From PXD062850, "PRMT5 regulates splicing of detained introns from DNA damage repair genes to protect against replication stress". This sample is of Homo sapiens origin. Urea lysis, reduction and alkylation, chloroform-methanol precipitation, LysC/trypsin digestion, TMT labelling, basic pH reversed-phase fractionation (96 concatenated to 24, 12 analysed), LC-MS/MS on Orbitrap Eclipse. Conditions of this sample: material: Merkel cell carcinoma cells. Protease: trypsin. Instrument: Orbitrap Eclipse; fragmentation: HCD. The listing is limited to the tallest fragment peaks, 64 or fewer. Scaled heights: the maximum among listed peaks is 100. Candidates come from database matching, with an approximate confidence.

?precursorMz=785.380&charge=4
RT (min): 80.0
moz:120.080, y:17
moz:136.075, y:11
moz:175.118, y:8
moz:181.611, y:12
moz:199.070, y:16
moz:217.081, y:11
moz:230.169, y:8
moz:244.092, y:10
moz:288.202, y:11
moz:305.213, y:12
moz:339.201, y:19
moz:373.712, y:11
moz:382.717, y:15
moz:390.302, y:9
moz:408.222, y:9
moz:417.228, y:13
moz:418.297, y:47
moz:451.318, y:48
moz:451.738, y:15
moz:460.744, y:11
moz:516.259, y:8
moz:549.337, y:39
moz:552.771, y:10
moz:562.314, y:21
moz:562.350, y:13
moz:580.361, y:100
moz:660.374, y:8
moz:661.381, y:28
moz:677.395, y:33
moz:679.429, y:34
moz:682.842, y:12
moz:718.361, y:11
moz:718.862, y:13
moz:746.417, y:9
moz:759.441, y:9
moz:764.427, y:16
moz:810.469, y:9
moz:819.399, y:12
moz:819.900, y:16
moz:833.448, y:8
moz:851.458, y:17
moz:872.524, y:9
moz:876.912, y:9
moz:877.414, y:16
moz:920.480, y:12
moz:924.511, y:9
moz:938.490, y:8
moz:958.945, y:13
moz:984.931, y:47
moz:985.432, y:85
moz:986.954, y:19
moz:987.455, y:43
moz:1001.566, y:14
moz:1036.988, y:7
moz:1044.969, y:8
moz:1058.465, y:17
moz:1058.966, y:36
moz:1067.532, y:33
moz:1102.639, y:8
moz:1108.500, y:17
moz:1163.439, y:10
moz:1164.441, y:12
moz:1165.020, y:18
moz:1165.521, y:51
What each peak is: no ion series assigned
Assignment: no confident match
Measured neutral mass: 3137.491 Da